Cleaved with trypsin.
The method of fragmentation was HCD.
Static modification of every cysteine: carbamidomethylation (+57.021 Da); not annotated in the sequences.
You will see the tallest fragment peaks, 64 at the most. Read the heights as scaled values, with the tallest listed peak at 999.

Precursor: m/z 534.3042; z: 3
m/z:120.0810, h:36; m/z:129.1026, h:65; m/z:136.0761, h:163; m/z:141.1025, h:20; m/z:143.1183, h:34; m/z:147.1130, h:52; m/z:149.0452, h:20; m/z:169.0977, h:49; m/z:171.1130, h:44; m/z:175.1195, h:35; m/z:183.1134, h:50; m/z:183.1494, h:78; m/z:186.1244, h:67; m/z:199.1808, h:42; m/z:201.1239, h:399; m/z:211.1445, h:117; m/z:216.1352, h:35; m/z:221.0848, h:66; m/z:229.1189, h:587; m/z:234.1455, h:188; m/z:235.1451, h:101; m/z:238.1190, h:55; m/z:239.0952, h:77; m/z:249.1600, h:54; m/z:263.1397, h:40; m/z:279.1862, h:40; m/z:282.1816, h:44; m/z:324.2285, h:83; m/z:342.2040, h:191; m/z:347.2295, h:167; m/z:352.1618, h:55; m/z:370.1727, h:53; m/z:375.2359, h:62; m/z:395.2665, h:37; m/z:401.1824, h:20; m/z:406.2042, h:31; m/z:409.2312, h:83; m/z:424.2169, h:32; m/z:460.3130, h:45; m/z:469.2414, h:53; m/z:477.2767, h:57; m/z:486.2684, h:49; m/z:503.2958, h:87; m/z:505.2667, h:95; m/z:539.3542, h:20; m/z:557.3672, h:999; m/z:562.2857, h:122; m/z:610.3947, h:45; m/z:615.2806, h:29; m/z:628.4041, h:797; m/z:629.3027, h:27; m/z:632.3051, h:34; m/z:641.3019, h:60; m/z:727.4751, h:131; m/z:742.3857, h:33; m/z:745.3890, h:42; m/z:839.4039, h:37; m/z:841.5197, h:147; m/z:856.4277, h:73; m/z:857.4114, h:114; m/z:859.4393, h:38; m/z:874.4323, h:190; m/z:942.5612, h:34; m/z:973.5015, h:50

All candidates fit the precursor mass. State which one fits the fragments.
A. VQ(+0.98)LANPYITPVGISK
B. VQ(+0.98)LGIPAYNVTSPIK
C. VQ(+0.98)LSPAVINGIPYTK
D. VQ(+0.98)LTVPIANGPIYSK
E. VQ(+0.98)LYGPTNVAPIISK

Option E.

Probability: 99%
Peak annotations: 147.1130 y1; 234.1455 y2; 347.2295 y3; 460.3130 y4; 557.3672 y5; 279.1862 y5 2+; 628.4041 y6; 727.4751 y7; 841.5197 y8; 942.5612 y9; 229.1189 b2; 342.2040 b3; 505.2667 b4; 562.2857 b5; 874.4323 b8; 973.5015 b9; 129.1026 y1-H2O; 216.1352 y2-H2O; 539.3542 y5-H2O; 610.3947 y6-H2O; 742.3857 b7-H2O; 856.4277 b8-H2O; 857.4114 b8-NH3; 201.1239 a2; 141.1025 int(AP-CO); 143.1183 int(VA-CO); 169.0977 int(AP); 171.1130 int(VA); 183.1494 int(PI-CO); 211.1445 int(PI); 282.1816 int(API); 324.2285 int(PII); 370.1727 int(GPTN); 395.2665 int(APII); 136.0761 imm Y